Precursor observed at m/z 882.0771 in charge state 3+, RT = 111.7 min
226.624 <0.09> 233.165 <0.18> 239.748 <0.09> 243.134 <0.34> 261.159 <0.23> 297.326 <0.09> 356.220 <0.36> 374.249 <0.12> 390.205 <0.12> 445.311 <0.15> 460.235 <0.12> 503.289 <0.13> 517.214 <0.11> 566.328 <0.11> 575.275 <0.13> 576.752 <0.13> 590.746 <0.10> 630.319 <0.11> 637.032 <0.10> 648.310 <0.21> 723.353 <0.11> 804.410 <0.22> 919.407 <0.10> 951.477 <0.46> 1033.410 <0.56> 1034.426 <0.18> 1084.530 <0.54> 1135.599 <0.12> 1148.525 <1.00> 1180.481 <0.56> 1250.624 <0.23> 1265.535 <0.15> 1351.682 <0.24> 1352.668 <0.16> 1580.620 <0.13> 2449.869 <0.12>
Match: DSVRDSEEDFLTDAIFEDDGIKK
Reliability: fairly confident
Other contenders: nothing close
PTMs: none; Precursor mass error: -3.5 ppm; Intensity explained: 38%; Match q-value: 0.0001; From protein: Caspase-1 (Casp1, P29452); Protein positions: 296-318; Protein's organism: Mus musculus; Precursor neutral mass: 2643.209 Da
Peak identities:
226.624 <0.09>(?) 233.165 <0.18>(?) 239.748 <0.09>(?) 243.134 <0.34>(?) 261.159 <0.23>(?) 297.326 <0.09>(?) 356.220 <0.36>(?) 374.249 <0.12>(?) 390.205 <0.12>(int. IFE) 445.311 <0.15>(y4) 460.235 <0.12>(?) 503.289 <0.13>(?) 517.214 <0.11>(b9++) 566.328 <0.11>(?) 575.275 <0.13>(?) 576.752 <0.13>(?) 590.746 <0.10>(b10++) 630.319 <0.11>(?) 637.032 <0.10>(?) 648.310 <0.21>(?) 723.353 <0.11>(?) 804.410 <0.22>(y7) 919.407 <0.10>(?) 951.477 <0.46>(y8) 1033.410 <0.56>(b9) 1034.426 <0.18>(b18-NH3++) 1084.530 <0.54>(?) 1135.599 <0.12>(y10) 1148.525 <1.00>(?) 1180.481 <0.56>(b10) 1250.624 <0.23>(y11) 1265.535 <0.15>(?) 1351.682 <0.24>(y12) 1352.668 <0.16>(?) 1580.620 <0.13>(?) 2449.869 <0.12>(?)

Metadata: The sample material stems from Mus musculus. Cleavage enzyme: trypsin. Mass spectrometer: Orbitrap Exploris 480. Fragmentation method: HCD.